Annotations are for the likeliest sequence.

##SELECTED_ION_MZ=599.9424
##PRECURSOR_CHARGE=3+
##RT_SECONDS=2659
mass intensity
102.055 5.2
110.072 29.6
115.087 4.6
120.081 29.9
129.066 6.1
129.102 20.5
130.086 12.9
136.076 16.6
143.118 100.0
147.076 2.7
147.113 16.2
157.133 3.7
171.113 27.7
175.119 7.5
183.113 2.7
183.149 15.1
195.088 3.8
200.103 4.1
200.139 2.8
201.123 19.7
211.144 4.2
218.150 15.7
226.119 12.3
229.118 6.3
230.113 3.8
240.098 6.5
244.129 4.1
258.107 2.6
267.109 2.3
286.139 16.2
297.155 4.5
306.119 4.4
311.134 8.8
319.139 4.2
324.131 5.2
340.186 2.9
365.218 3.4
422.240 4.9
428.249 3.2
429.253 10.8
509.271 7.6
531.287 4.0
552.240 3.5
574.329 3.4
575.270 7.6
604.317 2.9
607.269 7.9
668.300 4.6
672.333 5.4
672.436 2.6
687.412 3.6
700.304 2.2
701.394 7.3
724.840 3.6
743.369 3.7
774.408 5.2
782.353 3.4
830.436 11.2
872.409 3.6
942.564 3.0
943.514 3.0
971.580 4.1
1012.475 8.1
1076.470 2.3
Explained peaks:
y1 +K	147.113
y2 +A	218.150
y3 +F	365.218
y3^2	183.113
y4 +G	422.240
y5 +S	509.271
y6 +Y	672.333
y7 +A	743.369
y8 +E	872.409
y10 +GM[Oxidation]	1076.470
y11^2 +H	607.269
y13^2 +GE	700.304
b2 +GL	171.113
b3 +D	286.139
y1-18	129.102
y1-17	130.086
y2-18	200.139
y2-17	201.123
y10-64	1012.475
y11-64^2	575.270
y13-64^2	668.300
a2	143.118
HG internal	195.088
LD internal	229.118
EH internal	267.109
GEH-18 internal	306.119
GEH internal	324.131
imm(E)	102.055
imm(H)	110.072
imm(F)	120.081
imm(Y)	136.076
Ranked matches:
* GLDIGEHGM[Oxidation]EAYSGFAK - near certain
Mods: oxidation on M9
Share of listed intensity explained: 70%
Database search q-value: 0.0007
Neutral mass: 1796.805 Da
Peptide ends: one end was not made by the enzyme
Order taken from the database: G1-L2, G5-E6, G8-M9

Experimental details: Material from Synechococcus elongatus PCC 7942 = FACHB-805 was analysed. Isolated thylakoid membranes digested in-solution with trypsin (Rapigest, ammonium bicarbonate), C18 StageTip desalting; nanoLC-MS/MS on a Q Exactive in data-dependent top-10 mode; label-free quantification in Progenesis QI. Experimental condition: strain: PCC 7942; material: isolated thylakoid membranes; genotype: wild type; medium: BG11; treatment: growth light (40 µmol photons m-2 s-1); time: 14 days. Peptides were generated by digestion with trypsin. Acquisition instrument: Q Exactive.